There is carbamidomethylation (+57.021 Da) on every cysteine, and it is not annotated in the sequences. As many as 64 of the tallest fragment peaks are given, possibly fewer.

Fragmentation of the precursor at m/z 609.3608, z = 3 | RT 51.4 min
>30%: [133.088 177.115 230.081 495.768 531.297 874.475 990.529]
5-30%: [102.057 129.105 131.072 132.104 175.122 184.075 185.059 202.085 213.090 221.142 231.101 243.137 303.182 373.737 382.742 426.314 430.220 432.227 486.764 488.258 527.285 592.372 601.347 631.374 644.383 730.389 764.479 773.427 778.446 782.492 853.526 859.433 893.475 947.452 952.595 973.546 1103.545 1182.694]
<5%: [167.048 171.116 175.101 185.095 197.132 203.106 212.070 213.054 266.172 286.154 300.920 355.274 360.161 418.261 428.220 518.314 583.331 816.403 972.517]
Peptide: KLLAPGTTAVTELVEQR 99%
Molecular formula: C80H140N22O26 | Calculated monoisotopic mass: 1825.0309 Da | Precursor error: +16.2 ppm | Bonds covered: 11 of 16 | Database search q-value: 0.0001 | Protein match: Fructose-1,6-bisphosphate aldolase, class II (fba, A0A1D2LKQ5) | Residues: 262-278 | Taxon: Brochothrix thermosphacta | Observed mass: 1825.061 Da | Order taken from the database: K1-L3, P5-T8
Explained peaks: E immonium (102.057) | y1 (175.122) | y2-NH3 (286.154) | y2 (303.182) | b3 (355.274) | b8-H2O(2+) (382.742) | b9-H2O(2+) (418.261) | b4 (426.314) | int. PGTTA (428.220) | y3 (432.227) | y4 (531.297) | b12-NH3(2+) (583.331) | y5 (644.383) | b8-H2O (764.479) | y6 (773.427) | b8 (782.492) | b9 (853.526) | y7 (874.475) | b10 (952.595) | y8 (973.546) | b12 (1182.694)
Likely co-fragmented peptide: NDPDFKLEEI [z=2] - y1 (132.104) | b2 (230.081) | y5 (631.374) | y6 (778.446) | y7 (893.475) | y8 (990.529)

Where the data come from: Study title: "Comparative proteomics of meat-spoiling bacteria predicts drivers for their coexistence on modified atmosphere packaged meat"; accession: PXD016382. Sample conditions: material: bacterial cells; medium: meat simulation medium; time: exponential growth phase. Proteolysis: trypsin. Data were collected with HCD fragmentation on Q Exactive HF-X.